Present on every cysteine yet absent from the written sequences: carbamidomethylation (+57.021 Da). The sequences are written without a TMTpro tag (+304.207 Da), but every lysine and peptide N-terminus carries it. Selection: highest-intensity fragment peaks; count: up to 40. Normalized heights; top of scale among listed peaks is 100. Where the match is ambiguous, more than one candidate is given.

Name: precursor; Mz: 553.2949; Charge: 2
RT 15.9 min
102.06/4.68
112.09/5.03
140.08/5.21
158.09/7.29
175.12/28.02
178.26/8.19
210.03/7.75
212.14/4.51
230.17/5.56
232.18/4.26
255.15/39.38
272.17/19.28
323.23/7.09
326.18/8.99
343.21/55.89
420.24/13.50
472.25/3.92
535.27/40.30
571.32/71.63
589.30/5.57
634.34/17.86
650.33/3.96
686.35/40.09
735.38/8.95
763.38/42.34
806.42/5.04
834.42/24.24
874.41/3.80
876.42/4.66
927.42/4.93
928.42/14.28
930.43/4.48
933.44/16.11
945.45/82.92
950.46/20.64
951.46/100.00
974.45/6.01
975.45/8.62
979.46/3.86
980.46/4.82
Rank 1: DDVEAPR 99%
Mods: only the fixed ones; Elemental formula: C40[13C]7H77N11[15N]2O17; Error: +1.5 ppm; Explained intensity: 57%; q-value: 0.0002; Measured neutral mass: 1104.575 Da
Fragment matches:
175.12: y1
272.17: y2
343.21: y3
472.25: y4
571.32: y5
686.35: y6
420.24: b1
535.27: b2
634.34: b3
763.38: b4
834.42: b5
158.09: y1-17
255.15: y2-17
326.18: y3-17
735.38: a4
806.42: a5
102.06: imm. E
112.09: imm. R-17

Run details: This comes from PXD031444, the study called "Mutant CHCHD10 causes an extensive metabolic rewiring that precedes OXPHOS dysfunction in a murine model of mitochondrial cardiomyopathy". Source species: Mus musculus. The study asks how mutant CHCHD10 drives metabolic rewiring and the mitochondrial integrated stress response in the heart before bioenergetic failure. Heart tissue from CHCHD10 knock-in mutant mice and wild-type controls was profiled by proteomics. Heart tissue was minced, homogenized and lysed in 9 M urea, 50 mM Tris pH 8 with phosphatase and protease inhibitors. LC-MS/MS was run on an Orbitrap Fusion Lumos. The sample: material: heart. Protein cleavage by trypsin. Mass spectrometer Orbitrap Fusion Lumos, fragmentation HCD.